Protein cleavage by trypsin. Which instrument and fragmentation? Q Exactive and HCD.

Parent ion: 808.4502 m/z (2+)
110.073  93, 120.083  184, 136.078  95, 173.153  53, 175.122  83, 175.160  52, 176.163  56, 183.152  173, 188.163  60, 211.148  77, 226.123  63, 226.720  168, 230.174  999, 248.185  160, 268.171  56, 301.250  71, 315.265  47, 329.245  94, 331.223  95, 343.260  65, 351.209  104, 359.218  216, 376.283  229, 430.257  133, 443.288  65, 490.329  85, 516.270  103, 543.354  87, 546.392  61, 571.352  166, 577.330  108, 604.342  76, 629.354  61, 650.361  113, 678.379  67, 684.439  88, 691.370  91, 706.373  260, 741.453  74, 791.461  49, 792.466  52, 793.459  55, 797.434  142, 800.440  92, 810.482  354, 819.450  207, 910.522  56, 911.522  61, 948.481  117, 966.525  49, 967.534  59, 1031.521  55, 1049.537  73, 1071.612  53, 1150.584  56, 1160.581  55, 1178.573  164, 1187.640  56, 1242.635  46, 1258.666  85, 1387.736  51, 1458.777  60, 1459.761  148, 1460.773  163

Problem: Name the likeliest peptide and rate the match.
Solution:
1) (tmt)-EAFEIFC(cam)NK(tmt) (confidence 99%)

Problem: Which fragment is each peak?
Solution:
y1 376.28
y2 490.33
y3 650.36
y4 797.43
y5 910.52
b1 359.22
b2 430.26
b3 577.33
b4 706.37
b5 819.45
b6 966.53
a1 331.22
a4 678.38
a5 791.46
immonium F 120.08
intact tag 230.17
y5 13C 911.52
b6 13C 967.53
Probably mixed in: (tmt)-NGDIITIDIGK(tmt)/2 at m/z 809.00, with b3 516.27, y3 546.39, b4 629.35, b8 1071.61